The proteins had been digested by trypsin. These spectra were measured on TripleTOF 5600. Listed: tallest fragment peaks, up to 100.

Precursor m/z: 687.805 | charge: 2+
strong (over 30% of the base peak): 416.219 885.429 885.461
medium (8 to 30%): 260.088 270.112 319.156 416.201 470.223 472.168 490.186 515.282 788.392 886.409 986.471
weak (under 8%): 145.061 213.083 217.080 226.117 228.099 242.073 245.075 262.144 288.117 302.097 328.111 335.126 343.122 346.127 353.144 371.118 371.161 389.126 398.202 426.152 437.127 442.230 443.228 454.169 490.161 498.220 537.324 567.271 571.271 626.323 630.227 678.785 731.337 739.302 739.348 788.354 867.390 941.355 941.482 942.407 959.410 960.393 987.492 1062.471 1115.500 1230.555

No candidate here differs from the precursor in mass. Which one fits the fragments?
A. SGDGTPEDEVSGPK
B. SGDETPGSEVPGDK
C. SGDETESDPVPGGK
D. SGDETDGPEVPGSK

It's B: SGDETPGSEVPGDK. Matched b and y ions: 4 for A, 14 for B, 8 for C and 8 for D.

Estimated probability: 99%
Assignments: b2 = 145.061; b3-H2O = 242.073; DE internal = 245.075; b3 = 260.088; y2 = 262.144; GDE internal = 302.097; y3 = 319.156; DET internal = 346.127; b4-H2O = 371.118; b4 = 389.126; y4-H2O = 398.202; y4 = 416.219; PGSEV internal = 470.223; b5-H2O = 472.168; b5 = 490.186; y5 = 515.282; y6-H2O = 626.323; y8 = 788.392; y9 = 885.429; b10 = 959.410; y10 = 986.471; y11 = 1115.500; y12 = 1230.555